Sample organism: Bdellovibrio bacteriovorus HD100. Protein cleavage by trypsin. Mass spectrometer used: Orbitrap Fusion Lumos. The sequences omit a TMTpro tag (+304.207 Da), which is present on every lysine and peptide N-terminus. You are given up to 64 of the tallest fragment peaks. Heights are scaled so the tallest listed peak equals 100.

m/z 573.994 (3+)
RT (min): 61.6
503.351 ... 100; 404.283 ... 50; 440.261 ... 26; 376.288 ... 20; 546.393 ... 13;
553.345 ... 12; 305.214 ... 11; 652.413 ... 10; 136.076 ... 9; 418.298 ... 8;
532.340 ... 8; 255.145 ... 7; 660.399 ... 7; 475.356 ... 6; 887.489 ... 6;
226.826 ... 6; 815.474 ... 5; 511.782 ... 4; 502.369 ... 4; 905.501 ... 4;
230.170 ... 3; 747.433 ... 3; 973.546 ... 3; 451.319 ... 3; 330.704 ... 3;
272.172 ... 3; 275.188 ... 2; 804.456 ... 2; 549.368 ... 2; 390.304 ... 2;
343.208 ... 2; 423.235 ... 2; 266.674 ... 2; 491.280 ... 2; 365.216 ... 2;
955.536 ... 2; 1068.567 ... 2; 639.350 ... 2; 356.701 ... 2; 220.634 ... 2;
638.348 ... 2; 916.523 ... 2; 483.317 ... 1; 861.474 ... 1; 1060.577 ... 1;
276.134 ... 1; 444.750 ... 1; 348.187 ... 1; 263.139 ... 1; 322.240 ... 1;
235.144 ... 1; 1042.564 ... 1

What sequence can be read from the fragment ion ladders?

From precursor m/z 573.994 and charge 3+, the neutral mass comes to 1718.960 Da.

Reading from the C-terminal end, the y series starts at water plus a proton (19.018):
y2 272.172: +253.154 = a gap, perhaps P + R
y3 343.208: +71.036 = A
y4 440.261: +97.053 = P
y5 553.345: +113.084 = L/I
y6 652.413: +99.068 = V
y7 815.474: +163.061 = Y
y8 916.523: +101.049 = T
y9 973.546: +57.023 = G
y10 1060.577: +87.031 = S
Last y -> MH+ (whole peptide): 659.39 = residues left unassigned

b series, read from the N-terminus, starting from a proton (1.007):
b1 418.298: +417.291 = L/I with the terminal +304.21
b2 532.340: +114.042 = N
b3 660.399: +128.059 = Q
b4 747.433: +87.034 = S
b5 804.456: +57.023 = G
b6 905.501: +101.045 = T
b7 1068.567: +163.066 = Y

That gives LNQSGTYVLPA<gap 253.154>; these steps do not settle the rest. Each L may be isoleucine.

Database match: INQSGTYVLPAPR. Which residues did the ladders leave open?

The gap of 253.154 is PR, calculated 253.154.
Peptide mass: 1718.964 Da (calculated).

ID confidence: 99%
Interpreted peaks: 440.261 is y4; 553.345 is y5; 305.214 is intact tag; 652.413 is y6; 136.076 is imm(Y); 418.298 is b1; 532.340 is b2; 255.145 is y2-NH3; 660.399 is b3; 887.489 is b6-H2O; 815.474 is y7; 905.501 is b6; 747.433 is b4; 973.546 is y9; 272.172 is y2; 804.456 is b5; 390.304 is a1; 343.208 is y3; 423.235 is y4-NH3; 955.536 is y9-H2O; 1068.567 is b7; 220.634 is y4^2; 916.523 is y8; 1060.577 is y10; 1042.564 is y10-H2O